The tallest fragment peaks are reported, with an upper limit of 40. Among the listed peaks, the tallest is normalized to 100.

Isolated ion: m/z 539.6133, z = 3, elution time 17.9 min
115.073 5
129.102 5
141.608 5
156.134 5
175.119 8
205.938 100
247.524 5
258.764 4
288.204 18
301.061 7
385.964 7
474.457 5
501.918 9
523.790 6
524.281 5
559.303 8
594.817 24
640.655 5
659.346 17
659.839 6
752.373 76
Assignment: IGEEAAKESERELR
Est. probability: 0.99
Modified residues: none; Elemental formula: C66H113N21O26; Calculated mass: 1615.8166 Da; Precursor error: +0.9 ppm; Matched intensity: 50%; Backbone bonds with an ion: 7 of 13; Organism: Pyrococcus furiosus; Order not shown by the fragments: G2-E3, K7-E12
Peaks accounted for:
- 175.119: y1
- 288.204: y2
- 523.790: y8++
- 559.303: y9++
- 594.817: y10++
- 659.346: y11++
- 752.373: y13++
- 501.918: y13+++

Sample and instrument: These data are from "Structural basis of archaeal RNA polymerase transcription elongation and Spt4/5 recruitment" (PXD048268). The biological source of the sample is Pyrococcus furiosus. Structure-function study of archaeal RNA polymerase and Spt4/5 in Pyrococcus furiosus. Affinity purification-mass spectrometry compared His-tagged RNA polymerase (rpoD-tagged strain) pulldowns with a His-tag-only control strain to identify interacting proteins, four replicates each. The digesting enzyme was trypsin. What were the spectra measured on? Q Exactive HF.